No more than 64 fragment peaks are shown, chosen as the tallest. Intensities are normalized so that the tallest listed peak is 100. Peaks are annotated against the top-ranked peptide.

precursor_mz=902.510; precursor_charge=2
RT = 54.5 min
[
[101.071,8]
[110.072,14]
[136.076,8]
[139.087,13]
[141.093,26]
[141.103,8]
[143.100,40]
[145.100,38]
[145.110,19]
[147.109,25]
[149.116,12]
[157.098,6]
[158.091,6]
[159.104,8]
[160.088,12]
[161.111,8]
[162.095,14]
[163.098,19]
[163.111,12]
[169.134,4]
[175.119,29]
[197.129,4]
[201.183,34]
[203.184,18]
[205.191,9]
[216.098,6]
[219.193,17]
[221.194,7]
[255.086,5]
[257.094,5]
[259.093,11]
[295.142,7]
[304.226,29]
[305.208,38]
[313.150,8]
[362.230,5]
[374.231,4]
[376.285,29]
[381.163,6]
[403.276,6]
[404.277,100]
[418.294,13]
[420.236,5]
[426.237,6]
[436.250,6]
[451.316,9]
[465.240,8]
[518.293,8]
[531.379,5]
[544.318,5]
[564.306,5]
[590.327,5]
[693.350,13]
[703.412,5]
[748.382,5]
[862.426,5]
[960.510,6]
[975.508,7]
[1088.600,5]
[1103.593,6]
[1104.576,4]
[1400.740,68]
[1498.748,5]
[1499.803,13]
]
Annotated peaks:
mz,ion
404.277,b1
1400.740,y12
175.119,y1
376.285,a1
313.150,internal PSQ
101.071,immonium Q
518.293,y4
295.142,internal PSQ-H2O
975.508,y8
158.091,y1-NH3
426.237,internal PSQL
862.426,y7
1088.600,y9
748.382,y6
Suggested sequence: (+304.21)-VPSQLLNTELTER
Estimated probability: 0.99
Runners-up: nothing close
Mods: an iTRAQ 8-plex tag on the N-terminus
Matched intensity: 33%
Bonds covered: 7 of 12
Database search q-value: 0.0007
Protein: Peroxidasin homolog (PXDN, Q92626)
Protein positions: 1130-1142
Measured neutral mass: 1803.005 Da

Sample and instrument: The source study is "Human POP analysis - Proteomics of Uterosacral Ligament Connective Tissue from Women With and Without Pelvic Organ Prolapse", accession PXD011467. The sample derives from Homo sapiens. Sample conditions: material: uterosacral ligament connective tissue. Proteolysis: trypsin. Spectrometer: Q Exactive.